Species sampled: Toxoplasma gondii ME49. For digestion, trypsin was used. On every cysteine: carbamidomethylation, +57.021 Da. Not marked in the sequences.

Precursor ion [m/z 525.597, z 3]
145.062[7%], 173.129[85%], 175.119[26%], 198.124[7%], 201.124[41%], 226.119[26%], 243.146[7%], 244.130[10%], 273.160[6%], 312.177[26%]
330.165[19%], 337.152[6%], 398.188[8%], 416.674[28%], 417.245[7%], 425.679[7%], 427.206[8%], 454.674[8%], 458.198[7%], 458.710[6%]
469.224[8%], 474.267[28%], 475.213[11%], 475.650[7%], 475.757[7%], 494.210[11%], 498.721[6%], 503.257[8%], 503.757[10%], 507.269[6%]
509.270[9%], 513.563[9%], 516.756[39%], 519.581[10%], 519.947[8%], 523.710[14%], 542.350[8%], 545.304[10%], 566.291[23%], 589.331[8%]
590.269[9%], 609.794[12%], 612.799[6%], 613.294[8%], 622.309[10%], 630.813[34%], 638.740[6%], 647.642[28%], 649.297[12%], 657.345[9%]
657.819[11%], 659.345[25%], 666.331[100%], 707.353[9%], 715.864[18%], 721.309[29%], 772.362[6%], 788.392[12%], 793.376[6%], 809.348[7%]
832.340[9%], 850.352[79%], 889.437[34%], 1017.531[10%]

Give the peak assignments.
b2 at 145.06; y1 at 175.12; b3-H2O at 226.12; b3 at 244.13; y3 at 417.25; y4 at 474.27; y9++ at 509.27; y5 at 545.30; y10++ at 566.29; y11++ at 630.81; y12-NH3++ at 657.82; y6 at 659.35; y12++ at 666.33; y13-NH3++ at 707.35; y13++ at 715.86; y7 at 788.39; y8 at 889.44; y9 at 1017.53

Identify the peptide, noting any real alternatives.
#1 GSVAENKTENAGIER (99%)